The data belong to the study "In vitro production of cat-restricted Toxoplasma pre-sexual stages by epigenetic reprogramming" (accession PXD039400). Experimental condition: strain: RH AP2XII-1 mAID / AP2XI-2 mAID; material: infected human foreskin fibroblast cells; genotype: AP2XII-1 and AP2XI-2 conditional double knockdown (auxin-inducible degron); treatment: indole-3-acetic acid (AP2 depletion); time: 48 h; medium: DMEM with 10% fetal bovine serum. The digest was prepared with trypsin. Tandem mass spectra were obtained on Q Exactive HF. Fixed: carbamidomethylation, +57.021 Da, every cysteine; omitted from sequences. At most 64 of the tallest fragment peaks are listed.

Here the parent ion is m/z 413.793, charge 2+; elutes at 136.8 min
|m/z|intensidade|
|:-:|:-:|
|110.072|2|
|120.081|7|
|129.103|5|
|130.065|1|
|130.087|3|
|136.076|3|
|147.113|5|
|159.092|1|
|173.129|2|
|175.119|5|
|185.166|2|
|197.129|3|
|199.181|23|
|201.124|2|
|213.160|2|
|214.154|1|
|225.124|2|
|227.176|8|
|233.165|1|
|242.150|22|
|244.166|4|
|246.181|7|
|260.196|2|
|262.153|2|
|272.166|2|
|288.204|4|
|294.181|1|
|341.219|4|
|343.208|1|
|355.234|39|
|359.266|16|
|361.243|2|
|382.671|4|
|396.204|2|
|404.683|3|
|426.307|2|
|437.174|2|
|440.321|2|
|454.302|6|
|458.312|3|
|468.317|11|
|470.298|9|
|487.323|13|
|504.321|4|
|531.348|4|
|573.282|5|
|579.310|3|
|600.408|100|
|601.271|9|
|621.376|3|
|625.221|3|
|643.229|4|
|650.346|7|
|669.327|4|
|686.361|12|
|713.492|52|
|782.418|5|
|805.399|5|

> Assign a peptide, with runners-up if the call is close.
LLLQIVK
Est. probability: 0.90
Next best: LLLQLVK [0.05]
Leucine and isoleucine cannot be told apart here.

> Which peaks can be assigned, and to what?
600.408 is y5 | 713.492 is y6 | 355.234 is LLQ internal | 199.181 is a2 | 242.150 is LQ internal | 359.266 is y3 | 487.323 is y4 | 468.317 is b4 | 470.298 is y4-NH3 | 227.176 is b2 | 246.181 is y2 | 454.302 is LQIV internal | 147.113 is y1 | 129.103 is y1-H2O | 341.219 is QIV internal | 244.166 is y4²⁺ | 130.087 is y1-NH3 | 440.321 is a4 | 213.160 is IV internal | 185.166 is IV-CO internal | 214.154 is LQ-CO internal

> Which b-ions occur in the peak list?
b2 and b4.

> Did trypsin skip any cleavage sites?
Missed cleavages: none.